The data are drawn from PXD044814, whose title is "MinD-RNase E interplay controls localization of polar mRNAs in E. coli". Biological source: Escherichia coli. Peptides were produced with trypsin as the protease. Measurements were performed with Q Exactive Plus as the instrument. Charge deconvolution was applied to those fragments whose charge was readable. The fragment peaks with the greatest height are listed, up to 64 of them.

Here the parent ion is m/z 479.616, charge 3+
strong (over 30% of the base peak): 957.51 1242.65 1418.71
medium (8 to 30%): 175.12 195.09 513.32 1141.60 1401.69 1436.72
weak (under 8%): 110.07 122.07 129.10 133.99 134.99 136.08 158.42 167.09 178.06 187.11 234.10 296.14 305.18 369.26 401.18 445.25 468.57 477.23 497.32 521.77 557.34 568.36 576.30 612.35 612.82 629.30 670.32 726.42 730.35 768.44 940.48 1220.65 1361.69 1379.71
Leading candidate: RIVQATGVGLHTGK
Confidence: 90%
Elemental formula: C62H109N21O18
Bond coverage: 7 of 13
Protein: UDP-3-O-acyl-N-acetylglucosamine deacetylase (lpxC, P0A727)
Species: Escherichia coli
Neutral mass: 1435.826 Da
Residues the ladder does not order: R1-V3, G9-H11, T12-K14
Peak labels: immonium H 110.07; y1-18 129.10; y2-17 187.11; y3 305.18; b3 369.26; b4 497.32; b5 568.36; y6 612.35; b7 726.42; y8 768.44